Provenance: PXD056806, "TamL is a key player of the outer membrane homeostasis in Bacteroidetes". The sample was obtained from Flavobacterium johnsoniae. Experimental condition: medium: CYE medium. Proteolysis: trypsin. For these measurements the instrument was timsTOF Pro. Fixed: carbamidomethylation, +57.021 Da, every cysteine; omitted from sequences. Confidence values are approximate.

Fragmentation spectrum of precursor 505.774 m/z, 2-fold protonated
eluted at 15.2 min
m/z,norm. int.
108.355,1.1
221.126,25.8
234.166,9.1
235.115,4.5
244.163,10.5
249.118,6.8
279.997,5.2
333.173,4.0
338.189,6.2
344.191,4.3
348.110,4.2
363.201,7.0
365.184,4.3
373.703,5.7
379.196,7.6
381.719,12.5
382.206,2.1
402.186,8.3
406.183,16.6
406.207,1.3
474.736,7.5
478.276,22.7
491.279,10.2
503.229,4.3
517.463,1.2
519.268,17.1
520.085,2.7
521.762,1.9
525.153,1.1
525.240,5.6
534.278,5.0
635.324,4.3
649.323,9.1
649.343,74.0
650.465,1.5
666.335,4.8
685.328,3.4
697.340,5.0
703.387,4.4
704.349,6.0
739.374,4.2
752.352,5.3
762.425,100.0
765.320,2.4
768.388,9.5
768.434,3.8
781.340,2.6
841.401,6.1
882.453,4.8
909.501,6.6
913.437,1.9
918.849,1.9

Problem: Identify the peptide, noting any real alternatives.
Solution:
  TFIGNPHPK (prob. 99%)

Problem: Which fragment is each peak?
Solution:
221.126 → a2
244.163 → y2
344.191 → b3-H2O
381.719 → y7 2+
382.206 → internal IGNP
406.183 → internal GNPH
478.276 → y4
649.343 → y6
762.425 → y7
909.501 → y8

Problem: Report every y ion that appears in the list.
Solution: y2, y4, y6, y7 and y8.

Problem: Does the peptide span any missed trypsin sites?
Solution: Count: 0.

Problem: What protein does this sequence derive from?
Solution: SusC/RagA family protein (BKM63_00795, A0A1J7BYS0), residues 890 to 898; the same sequence is also encoded elsewhere (other genes: 1).

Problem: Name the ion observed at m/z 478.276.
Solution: m/z 478.276 = y4; the last 4 residues (PHPK), charge 1+.